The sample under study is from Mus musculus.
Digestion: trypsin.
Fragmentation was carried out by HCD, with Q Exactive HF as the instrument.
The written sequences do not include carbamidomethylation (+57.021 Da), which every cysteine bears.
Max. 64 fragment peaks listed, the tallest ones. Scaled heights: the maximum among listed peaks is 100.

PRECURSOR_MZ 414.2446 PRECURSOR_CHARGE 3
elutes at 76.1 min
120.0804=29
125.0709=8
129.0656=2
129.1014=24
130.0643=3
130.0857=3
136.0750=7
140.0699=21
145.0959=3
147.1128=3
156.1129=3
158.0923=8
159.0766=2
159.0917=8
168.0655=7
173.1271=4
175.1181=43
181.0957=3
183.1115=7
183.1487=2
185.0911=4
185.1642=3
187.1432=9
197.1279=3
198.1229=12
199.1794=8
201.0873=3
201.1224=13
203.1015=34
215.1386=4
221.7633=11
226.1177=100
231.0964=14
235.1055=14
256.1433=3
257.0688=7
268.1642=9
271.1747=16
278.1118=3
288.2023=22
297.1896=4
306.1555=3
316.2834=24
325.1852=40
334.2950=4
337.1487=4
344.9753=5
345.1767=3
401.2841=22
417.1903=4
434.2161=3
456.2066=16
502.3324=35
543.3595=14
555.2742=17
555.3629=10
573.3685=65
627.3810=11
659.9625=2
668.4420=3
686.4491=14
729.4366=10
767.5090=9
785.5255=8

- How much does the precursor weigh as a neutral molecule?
  1239.712 Da, the result of (m/z minus 1.00728) times 3.

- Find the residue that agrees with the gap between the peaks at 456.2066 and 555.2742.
  The gap is 99.0676, which matches valine (V), residue mass 99.0684.

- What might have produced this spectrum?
  TEPQVLATLLR
Est. probability: 0.99
Alternative assignments: -

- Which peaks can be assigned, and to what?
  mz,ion
158.0923,y1-NH3
175.1181,y1
187.1432,TL-CO internal
197.1279,TL-H2O internal
198.1229,PQ-CO internal
203.1015,a2
215.1386,TL internal
226.1177,PQ internal
231.0964,b2
271.1747,y2-NH3
288.2023,y2
325.1852,PQV internal
401.2841,y3
456.2066,b4
502.3324,y4
555.2742,b5
555.3629,y5-H2O
573.3685,y5
668.4420,y6-H2O
686.4491,y6
767.5090,y7-H2O
785.5255,y7